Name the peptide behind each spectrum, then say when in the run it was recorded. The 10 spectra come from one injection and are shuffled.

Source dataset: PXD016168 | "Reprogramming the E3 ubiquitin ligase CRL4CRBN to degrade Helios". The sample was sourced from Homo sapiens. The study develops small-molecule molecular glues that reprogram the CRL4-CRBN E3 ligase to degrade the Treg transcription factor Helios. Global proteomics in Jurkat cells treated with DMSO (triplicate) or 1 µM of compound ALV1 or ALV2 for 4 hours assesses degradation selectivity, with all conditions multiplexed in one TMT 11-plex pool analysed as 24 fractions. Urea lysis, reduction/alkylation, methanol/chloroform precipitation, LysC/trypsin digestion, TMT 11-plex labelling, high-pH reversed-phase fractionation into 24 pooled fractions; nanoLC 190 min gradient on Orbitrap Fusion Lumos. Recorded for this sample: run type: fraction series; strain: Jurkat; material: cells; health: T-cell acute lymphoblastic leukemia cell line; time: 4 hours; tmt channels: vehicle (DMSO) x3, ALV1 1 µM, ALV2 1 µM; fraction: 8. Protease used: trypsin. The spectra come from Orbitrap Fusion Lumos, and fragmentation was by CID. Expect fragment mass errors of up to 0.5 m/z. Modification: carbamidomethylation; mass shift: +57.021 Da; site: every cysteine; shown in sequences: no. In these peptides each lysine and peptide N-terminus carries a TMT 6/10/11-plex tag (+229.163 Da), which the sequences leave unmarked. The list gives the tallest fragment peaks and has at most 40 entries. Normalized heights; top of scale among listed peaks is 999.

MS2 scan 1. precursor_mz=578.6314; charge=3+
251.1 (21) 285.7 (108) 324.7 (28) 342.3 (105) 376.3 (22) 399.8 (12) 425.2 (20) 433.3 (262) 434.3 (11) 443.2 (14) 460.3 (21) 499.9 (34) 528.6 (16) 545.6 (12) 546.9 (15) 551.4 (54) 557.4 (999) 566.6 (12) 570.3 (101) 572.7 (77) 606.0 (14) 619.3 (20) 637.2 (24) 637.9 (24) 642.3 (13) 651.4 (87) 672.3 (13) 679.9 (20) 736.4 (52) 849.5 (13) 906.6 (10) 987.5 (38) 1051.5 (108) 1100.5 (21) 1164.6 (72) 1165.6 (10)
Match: DDM(+15.99)ELSDLHGK 99%
Annotation:
- 376.3: y1
- 433.3: y2
- 570.3: y3
- 285.7: y3 2+
- 342.3: y4 2+
- 499.9: y7 2+
- 637.9: y9 2+
- 460.3: b2
- 736.4: b4
- 849.5: b5
- 1051.5: b7
- 1164.6: b8
- 651.4: b9 2+
- 572.7: precursor-H2O 3+
- 434.3: y2 M+1
- 1165.6: b8 M+1
RT: 36.2 min

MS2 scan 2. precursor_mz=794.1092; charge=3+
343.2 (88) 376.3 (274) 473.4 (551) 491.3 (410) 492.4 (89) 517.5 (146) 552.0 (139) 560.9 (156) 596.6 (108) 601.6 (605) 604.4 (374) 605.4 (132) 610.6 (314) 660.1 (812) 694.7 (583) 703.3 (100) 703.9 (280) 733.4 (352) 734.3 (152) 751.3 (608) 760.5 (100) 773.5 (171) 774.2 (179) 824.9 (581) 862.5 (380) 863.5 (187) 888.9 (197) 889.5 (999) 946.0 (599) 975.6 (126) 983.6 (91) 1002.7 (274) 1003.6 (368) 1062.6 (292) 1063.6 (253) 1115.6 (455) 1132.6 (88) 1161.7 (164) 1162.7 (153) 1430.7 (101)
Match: LPNLHNDSVVSLEEIDK 99%
Annotation:
- 376.3: y1
- 491.3: y2
- 604.4: y3
- 733.4: y4
- 862.5: y5
- 975.6: y6
- 1062.6: y7
- 1161.7: y8
- 343.2: b1
- 517.5: b7 2+
- 560.9: b8 2+
- 610.6: b9 2+
- 660.1: b10 2+
- 703.3: b11 2+
- 824.9: b13 2+
- 889.5: b14 2+
- 946.0: b15 2+
- 552.0: b8-H2O 2+
- 601.6: b9-H2O 2+
- 492.4: y2 M+1
- 605.4: y3 M+1
- 734.3: y4 M+1
- 863.5: y5 M+1
RT: 143.4 min

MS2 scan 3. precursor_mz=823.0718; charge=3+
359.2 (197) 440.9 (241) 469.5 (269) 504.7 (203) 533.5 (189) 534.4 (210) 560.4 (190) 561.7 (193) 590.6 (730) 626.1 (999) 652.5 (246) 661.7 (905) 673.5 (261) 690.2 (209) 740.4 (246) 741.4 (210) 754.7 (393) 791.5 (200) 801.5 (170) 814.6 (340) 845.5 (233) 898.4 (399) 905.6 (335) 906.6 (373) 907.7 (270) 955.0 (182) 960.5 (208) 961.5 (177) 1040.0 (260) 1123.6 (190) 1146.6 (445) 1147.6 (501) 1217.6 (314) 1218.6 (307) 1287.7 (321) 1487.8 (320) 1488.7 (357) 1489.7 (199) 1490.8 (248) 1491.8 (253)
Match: STPHLDGAGGGAAGEDGDLGLGSAR 99%
Annotation:
- 560.4: y6
- 673.5: y7
- 845.5: y9
- 960.5: y10
- 1146.6: y12
- 1217.6: y13
- 440.9: b6 2+
- 469.5: b7 2+
- 504.7: b8 2+
- 533.5: b9 2+
- 590.6: b11 2+
- 626.1: b12 2+
- 661.7: b13 2+
- 690.2: b14 2+
- 754.7: b15 2+
- 898.4: b18 2+
- 652.5: b4 or b13-H2O 2+
RT: 54.5 min

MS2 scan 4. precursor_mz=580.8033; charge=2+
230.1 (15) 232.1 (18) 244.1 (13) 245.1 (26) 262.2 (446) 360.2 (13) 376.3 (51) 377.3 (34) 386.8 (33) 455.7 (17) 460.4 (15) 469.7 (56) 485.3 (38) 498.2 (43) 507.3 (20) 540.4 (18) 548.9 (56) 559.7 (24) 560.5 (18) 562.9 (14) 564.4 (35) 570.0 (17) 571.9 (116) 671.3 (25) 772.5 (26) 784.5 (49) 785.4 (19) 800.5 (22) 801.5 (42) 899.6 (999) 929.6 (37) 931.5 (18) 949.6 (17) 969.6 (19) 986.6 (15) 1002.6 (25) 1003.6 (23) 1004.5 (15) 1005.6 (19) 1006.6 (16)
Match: FYMLDSR 99%
Annotation:
- 262.2: y2
- 671.3: b3
- 899.6: b5
- 986.6: b6
- 245.1: y2-NH3
- 571.9: precursor-H2O 2+
RT: 93.2 min

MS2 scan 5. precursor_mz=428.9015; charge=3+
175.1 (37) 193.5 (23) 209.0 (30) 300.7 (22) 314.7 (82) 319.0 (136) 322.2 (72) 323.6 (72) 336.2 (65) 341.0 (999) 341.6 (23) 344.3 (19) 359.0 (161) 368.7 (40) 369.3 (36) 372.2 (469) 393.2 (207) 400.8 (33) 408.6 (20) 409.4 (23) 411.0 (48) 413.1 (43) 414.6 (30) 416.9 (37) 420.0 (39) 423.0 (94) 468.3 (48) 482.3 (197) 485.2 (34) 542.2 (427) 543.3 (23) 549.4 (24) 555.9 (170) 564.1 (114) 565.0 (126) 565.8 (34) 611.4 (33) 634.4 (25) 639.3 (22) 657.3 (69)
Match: RLEDGYFR 99%
Annotation:
- 175.1: y1
- 322.2: y2
- 485.2: y3
- 542.2: y4
- 657.3: y5
- 314.7: b3 2+
- 372.2: b4 2+
- 400.8: b5 2+
- 555.9: b7 2+
- 482.3: b6 2+ or b2-NH3
- 423.0: precursor-H2O 3+
- 543.3: y4 M+1
RT: 36.6 min

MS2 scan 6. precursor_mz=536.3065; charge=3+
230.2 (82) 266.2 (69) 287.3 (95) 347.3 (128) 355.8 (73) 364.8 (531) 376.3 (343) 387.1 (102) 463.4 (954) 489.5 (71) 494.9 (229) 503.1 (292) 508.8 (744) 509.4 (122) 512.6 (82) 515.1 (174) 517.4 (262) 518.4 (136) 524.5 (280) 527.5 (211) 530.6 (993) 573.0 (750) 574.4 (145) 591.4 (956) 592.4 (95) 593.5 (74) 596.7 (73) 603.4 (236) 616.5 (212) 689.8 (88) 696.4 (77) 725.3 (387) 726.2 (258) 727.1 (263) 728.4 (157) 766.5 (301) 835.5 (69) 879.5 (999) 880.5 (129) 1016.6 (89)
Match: MLEYLHQSK 99%
Annotation:
- 376.3: y1
- 463.4: y2
- 591.4: y3
- 728.4: y4
- 364.8: y4 2+
- 503.1: y6 2+
- 603.4: b3
- 766.5: b4
- 879.5: b5
- 1016.6: b6
- 508.8: b6 2+
- 573.0: b7 2+
- 616.5: b8 2+
- 574.4: y3-NH3
- 355.8: y4-H2O 2+
- 530.6: precursor-H2O 3+
- 592.4: y3 M+1
- 880.5: b5 M+1
RT: 81.3 min

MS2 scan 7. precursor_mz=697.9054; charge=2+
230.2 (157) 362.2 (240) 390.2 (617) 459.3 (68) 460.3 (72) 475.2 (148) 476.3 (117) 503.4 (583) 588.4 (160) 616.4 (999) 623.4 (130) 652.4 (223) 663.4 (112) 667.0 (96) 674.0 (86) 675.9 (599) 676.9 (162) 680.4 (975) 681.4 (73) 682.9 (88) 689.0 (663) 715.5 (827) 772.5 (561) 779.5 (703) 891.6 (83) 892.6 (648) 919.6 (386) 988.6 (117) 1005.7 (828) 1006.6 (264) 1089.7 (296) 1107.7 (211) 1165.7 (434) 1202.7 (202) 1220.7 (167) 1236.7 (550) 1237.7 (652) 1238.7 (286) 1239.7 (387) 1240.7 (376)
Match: CLLVGFSTLR 99%
Annotation:
- 476.3: y4
- 623.4: y5
- 680.4: y6
- 779.5: y7
- 892.6: y8
- 1005.7: y9
- 390.2: b1
- 503.4: b2
- 616.4: b3
- 715.5: b4
- 772.5: b5
- 919.6: b6
- 460.3: b6 2+
- 1006.6: b7
- 1107.7: b8
- 1220.7: b9
- 459.3: y4-NH3
- 663.4: y6-NH3
- 1089.7: b8-H2O
- 1202.7: b9-H2O
- 362.2: a1
- 475.2: a2
- 588.4: a3
- 891.6: a6
- 988.6: b7-H2O or y9-NH3
- 689.0: precursor-H2O 2+
- 681.4: y6 M+1
RT: 152.7 min

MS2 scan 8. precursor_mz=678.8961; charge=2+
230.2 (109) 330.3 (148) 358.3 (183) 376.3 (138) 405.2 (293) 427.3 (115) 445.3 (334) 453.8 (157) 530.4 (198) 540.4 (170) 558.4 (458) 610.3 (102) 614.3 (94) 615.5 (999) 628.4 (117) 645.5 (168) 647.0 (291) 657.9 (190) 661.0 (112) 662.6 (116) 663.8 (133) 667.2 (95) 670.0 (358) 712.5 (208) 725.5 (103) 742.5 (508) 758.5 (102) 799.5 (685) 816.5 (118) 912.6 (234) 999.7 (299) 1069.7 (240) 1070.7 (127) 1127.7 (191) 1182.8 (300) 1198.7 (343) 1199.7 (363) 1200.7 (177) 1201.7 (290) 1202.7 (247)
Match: GASLGPPPYLR 99%
Annotation:
- 645.5: y5
- 742.5: y6
- 799.5: y7
- 912.6: y8
- 999.7: y9
- 1070.7: y10
- 358.3: b2
- 445.3: b3
- 558.4: b4
- 615.5: b5
- 712.5: b6
- 1069.7: b9
- 1182.8: b10
- 628.4: y5-NH3
- 725.5: y6-NH3
- 427.3: b3-H2O
- 540.4: b4-H2O
- 330.3: a2
- 530.4: a4 or y4-H2O
- 670.0: precursor-H2O 2+
RT: 85.3 min

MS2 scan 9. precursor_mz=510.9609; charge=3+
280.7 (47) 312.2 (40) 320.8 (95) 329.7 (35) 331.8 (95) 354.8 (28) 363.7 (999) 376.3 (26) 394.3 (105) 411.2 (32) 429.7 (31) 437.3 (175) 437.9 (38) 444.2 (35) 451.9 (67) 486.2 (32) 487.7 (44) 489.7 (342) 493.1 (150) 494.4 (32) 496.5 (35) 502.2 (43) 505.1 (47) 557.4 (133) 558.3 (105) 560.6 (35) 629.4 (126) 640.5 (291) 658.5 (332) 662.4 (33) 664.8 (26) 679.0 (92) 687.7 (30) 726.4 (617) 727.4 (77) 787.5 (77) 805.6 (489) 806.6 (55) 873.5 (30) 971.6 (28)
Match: LTITFPAM(+15.99)VHR 99%
Annotation:
- 312.2: y2
- 411.2: y3
- 558.3: y4
- 629.4: y5
- 726.4: y6
- 363.7: y6 2+
- 873.5: y7
- 437.3: y7 2+
- 444.2: b2
- 557.4: b3
- 658.5: b4
- 805.6: b5
- 451.9: b6 2+
- 679.0: b10 2+
- 640.5: b4-H2O
- 787.5: b5-H2O
- 394.3: y3-NH3 or b5-H2O 2+
- 727.4: y6 M+1
- 806.6: b5 M+1
RT: 101.3 min

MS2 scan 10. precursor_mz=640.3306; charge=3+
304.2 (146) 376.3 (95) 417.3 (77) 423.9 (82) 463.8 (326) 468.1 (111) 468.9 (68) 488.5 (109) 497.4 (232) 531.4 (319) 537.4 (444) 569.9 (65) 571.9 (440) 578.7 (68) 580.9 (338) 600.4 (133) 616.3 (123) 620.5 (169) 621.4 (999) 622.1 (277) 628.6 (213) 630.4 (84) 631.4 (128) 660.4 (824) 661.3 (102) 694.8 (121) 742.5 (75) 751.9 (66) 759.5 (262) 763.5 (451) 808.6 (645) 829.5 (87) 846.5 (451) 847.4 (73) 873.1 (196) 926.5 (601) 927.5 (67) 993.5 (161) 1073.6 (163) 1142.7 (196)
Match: QIEYYFSVENLER 99%
Annotation:
- 304.2: y2
- 417.3: y3
- 531.4: y4
- 660.4: y5
- 759.5: y6
- 846.5: y7
- 423.9: y7 2+
- 993.5: y8
- 497.4: y8 2+
- 578.7: y9 2+
- 600.4: b3
- 763.5: b4
- 926.5: b5
- 1073.6: b6
- 537.4: b6 2+
- 580.9: b7 2+
- 630.4: b8 2+
- 694.8: b9 2+
- 751.9: b10 2+
- 808.6: b11 2+
- 873.1: b12 2+
- 742.5: y6-NH3
- 829.5: y7-NH3
- 488.5: y8-H2O 2+
- 569.9: y9-H2O 2+
- 1142.7: b7-H2O
- 571.9: b7-H2O 2+
- 621.4: b8-H2O 2+
- 661.3: y5 M+1
- 847.4: y7 M+1
- 927.5: b5 M+1
RT: 159.9 min